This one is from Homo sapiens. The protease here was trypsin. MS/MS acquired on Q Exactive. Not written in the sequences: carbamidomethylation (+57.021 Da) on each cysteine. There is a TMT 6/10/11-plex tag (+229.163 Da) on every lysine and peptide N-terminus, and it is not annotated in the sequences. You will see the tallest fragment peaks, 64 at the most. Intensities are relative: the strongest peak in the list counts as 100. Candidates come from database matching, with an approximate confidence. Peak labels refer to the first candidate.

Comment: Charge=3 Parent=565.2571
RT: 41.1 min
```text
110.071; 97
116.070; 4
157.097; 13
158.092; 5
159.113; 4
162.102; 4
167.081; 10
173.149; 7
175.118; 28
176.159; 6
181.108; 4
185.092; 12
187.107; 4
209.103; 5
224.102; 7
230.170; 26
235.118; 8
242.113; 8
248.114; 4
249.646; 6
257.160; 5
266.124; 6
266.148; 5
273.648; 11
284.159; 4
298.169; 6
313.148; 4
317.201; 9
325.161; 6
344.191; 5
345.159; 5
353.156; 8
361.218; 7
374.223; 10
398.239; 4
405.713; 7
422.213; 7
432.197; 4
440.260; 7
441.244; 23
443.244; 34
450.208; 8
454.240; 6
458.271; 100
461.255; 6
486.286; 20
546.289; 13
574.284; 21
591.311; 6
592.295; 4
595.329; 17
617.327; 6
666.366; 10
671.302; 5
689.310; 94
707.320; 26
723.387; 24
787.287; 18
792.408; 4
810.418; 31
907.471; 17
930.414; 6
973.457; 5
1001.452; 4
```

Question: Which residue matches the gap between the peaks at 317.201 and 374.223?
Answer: The gap comes to 57.022. The residue that fits is glycine (G), residue mass 57.021.

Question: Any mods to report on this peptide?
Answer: Yes, report phosphorylation on S3.

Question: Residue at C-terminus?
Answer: R = arginine.

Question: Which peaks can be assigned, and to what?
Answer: y1 +R at 175.12; y3 +SV at 361.22; y4 +P at 458.27; y5 +H at 595.33; y5++ at 298.17; y6 +A at 666.37; y7 +G at 723.39; y8 +S at 810.42; y8++ at 405.71; y9 +P at 907.47; y9++ at 454.24; b1 +S at 317.20; b2 +G at 374.22; b5 +S(ph)MD at 787.29; y1-NH3 at 158.09; y2-NH3 at 257.16; y3-NH3 at 344.19; y4-H2O at 440.26; y4-NH3 at 441.24; y8-H2O at 792.41; b3-H3PO4 at 443.24; b4-H3PO4 at 574.28; b5-H3PO4 at 689.31; b8-H3PO4 at 930.41; b9-H3PO4 at 1001.45; internal PS-CO at 157.10; internal SV-CO at 159.11; internal PS-H2O at 167.08; internal AH-CO at 181.11; internal PS at 185.09; internal SV at 187.11; internal AH at 209.10; internal PSG-H2O at 224.10; internal HP at 235.12; internal PSG at 242.11; internal GAH at 266.12; internal PSV-H2O at 266.15; internal PSV at 284.16; internal PSGA at 313.15; internal SGAH at 353.16; internal PSGAH at 450.21; immonium H at 110.07; intact tag at 230.17

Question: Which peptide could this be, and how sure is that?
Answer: SGS(ph)MDPSGAHPSVR
P(correct): 0.99
Also possible: none in contention

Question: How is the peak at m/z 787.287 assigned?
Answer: m/z: 787.287 | Ion: b5 | Description: the first 5 residues (SGSMD), charge 1+